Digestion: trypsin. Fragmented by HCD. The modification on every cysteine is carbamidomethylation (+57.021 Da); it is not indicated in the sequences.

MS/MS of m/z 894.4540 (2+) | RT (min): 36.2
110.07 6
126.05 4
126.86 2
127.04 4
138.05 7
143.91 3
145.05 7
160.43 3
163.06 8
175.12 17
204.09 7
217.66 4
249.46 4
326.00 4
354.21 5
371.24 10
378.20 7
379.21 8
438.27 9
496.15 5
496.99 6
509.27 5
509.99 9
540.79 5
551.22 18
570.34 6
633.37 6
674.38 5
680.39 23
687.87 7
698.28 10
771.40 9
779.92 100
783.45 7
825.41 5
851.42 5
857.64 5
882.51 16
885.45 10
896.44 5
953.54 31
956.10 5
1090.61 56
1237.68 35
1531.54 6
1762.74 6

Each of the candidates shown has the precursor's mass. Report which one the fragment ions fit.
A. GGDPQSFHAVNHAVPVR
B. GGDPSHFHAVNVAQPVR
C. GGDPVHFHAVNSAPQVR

Pick B, GGDPSHFHAVNVAQPVR.

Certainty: high
Ion assignments: y1 +R (175.12), y3 +PV (371.24), y5 +AQ (570.34), y7 +NV (783.45), y8 +V (882.51), y9 +A (953.54), y10 +H (1090.61), y11 +F (1237.68), y12^2 +H (687.87), y14^2 +PS (779.92), b6 (551.22), b7 +F (698.28), y3-NH3 (354.21), y14-NH3^2 (771.40), prec-H2O^2 (885.45), imm H (110.07)